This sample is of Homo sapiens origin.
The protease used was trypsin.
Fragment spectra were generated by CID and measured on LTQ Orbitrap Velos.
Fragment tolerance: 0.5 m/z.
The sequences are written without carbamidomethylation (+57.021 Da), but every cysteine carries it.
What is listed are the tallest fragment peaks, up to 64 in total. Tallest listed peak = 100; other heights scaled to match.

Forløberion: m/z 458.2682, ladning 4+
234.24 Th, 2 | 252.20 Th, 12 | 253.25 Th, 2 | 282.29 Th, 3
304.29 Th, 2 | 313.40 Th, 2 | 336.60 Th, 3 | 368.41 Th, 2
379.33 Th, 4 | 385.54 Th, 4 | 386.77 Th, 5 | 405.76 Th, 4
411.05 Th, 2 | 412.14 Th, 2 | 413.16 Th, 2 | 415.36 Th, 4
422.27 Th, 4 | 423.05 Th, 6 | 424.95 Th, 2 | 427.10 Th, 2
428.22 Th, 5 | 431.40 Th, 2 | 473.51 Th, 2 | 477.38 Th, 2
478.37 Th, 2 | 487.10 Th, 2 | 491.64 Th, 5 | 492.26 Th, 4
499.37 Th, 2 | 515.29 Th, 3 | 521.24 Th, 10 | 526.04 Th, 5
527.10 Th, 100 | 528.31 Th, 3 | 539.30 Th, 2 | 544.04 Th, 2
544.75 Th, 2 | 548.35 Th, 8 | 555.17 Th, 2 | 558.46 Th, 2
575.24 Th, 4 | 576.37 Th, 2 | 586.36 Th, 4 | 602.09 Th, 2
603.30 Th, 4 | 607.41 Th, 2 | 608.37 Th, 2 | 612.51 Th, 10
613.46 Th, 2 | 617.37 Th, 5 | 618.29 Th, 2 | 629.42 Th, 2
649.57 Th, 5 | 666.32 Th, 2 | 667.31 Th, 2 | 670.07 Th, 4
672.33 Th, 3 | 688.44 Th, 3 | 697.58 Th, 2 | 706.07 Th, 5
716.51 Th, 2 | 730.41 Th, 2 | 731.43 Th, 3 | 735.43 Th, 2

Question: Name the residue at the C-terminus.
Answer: Lysine (K).

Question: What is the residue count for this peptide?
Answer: Residue count: 16.

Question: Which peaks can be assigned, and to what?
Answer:
y2 +PK[Label:13C(6)15N(2)]	252.20
y10(2+)	612.51
b3 +PAL	282.29
b4 +P	379.33
b6 +LD	607.41
b14(3+)	527.10
b14-18(3+)	521.24

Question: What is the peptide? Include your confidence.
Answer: PALPLDQLQITHK[Label:13C(6)15N(2)]DPK[Label:13C(6)15N(2)]
Match probability: 99%
Other possibilities: none in contention

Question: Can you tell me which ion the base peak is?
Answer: You are looking at b14(3+) at m/z 527.10, which corresponds to the first 14 residues (PALPLDQLQITHKD), charge 3+.

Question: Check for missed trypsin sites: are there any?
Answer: There are none.

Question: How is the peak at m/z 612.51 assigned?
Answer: The ion at m/z 612.51 is y10(2+), corresponding to the last 10 residues (QLQITHKDPK), charge 2+.